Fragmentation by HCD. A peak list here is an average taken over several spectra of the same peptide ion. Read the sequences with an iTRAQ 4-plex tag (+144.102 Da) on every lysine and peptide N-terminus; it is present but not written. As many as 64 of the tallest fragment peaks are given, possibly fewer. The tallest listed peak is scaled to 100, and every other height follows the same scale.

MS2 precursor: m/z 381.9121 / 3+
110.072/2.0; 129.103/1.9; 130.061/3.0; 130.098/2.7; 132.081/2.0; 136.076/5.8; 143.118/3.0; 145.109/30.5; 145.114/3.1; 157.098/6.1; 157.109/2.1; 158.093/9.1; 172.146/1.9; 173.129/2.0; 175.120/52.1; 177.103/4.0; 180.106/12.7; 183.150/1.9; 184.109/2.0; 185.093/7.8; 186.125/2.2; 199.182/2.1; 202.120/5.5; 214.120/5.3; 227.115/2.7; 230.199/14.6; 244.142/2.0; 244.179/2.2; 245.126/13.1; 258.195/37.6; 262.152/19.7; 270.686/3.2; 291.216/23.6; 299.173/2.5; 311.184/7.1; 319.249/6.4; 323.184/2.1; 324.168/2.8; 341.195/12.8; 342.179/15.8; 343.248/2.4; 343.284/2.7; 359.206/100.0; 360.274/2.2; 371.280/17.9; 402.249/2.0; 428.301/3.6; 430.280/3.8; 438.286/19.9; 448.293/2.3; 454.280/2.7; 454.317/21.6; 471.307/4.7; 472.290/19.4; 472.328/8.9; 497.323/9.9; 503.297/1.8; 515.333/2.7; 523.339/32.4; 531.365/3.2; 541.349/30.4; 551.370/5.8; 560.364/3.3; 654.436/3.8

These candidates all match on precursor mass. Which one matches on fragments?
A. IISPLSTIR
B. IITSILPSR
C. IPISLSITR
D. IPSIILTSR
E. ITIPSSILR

Candidate B.

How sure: 0.99
Ions assigned: 175.120 [y1] | 262.152 [y2] | 359.206 [y3] | 180.106 [y3++] | 472.290 [y4] | 258.195 [b1] | 371.280 [b2] | 472.328 [b3] | 157.109 [y1-H2O] | 158.093 [y1-NH3] | 244.142 [y2-H2O] | 245.126 [y2-NH3] | 341.195 [y3-H2O] | 342.179 [y3-NH3] | 454.280 [y4-H2O] | 454.317 [b3-H2O] | 541.349 [b4-H2O] | 654.436 [b5-H2O] | 230.199 [a1] | 343.284 [a2] | 157.098 [int(PS-CO)] | 185.093 [int(PS)] | 145.109 [cleaved tag]